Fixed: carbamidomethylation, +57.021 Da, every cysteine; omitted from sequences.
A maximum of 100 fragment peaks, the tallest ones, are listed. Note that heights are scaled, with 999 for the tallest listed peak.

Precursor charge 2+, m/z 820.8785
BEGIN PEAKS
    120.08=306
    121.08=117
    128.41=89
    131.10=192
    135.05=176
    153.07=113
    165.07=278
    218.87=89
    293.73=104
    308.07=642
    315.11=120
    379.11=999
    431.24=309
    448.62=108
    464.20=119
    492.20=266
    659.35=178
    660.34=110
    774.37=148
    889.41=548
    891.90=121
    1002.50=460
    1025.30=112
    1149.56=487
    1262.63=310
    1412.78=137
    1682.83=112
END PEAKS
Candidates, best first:
1) M(ox)CALFIN(deam)DLDAGAGR [0.99]
Theoretical neutral mass: 1639.7334 Da | Precursor mass error: +5.5 ppm | Backbone bonds with an ion: 8 of 14 | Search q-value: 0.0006 | Order not fixed by the main ion series: M1-C2, L9-D10, A11-R15
Marked peaks: y5 = 431.24, y7 = 659.35, y8 = 774.37, y9 = 889.41, y10 = 1002.50, y11 = 1149.56, y12 = 1262.63, b2 = 308.07, b3 = 379.11, b4 = 492.20, b3-CH4SO = 315.11, a4 = 464.20, immonium F = 120.08

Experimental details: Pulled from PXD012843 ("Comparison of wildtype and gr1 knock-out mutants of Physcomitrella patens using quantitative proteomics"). The sample was taken from Physcomitrium patens. The sample: material: protonema; treatment: high light; time: 1 h; mixed genotypes: wild type background (plastid roGFP2 sensor line) and gr1 knockout. Proteolytic enzyme: trypsin. The instrument was Q Exactive, and the fragmentation method was HCD.